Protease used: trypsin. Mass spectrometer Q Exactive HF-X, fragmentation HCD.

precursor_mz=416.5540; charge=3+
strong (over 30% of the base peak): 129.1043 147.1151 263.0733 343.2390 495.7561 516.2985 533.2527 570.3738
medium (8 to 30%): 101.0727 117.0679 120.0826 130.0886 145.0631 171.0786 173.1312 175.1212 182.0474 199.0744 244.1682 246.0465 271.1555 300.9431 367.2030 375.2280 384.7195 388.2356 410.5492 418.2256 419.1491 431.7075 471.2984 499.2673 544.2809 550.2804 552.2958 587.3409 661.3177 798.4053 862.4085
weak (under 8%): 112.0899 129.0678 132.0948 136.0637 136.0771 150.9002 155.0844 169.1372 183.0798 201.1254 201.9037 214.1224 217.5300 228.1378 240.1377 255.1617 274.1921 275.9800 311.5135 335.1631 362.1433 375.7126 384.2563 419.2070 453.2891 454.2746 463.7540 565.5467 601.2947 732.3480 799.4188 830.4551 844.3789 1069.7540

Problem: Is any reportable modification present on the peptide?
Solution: None.

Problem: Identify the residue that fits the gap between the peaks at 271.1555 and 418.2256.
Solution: Between the peaks lies a gap of 147.0701, matching phenylalanine (F), for which the residue mass is 147.0684.

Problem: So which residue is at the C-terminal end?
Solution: Residue: arginine (R).

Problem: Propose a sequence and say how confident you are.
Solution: RNFDQAQNVR [almost certain]

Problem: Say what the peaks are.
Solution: 175.12 is y1 | 274.19 is y2 | 388.24 is y3 | 516.30 is y4 | 587.34 is y5 | 271.16 is b2 | 418.23 is b3 | 533.25 is b4 | 661.32 is b5 | 732.35 is b6 | 499.27 is y4-NH3 | 410.55 is precursor-H2O+++ | 101.07 is imm(Q) | 112.09 is imm(R-NH3) | 120.08 is imm(F)

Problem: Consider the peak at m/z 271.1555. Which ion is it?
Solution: m/z 271.1555 is b2: the first 2 residues (RN), charge 1+.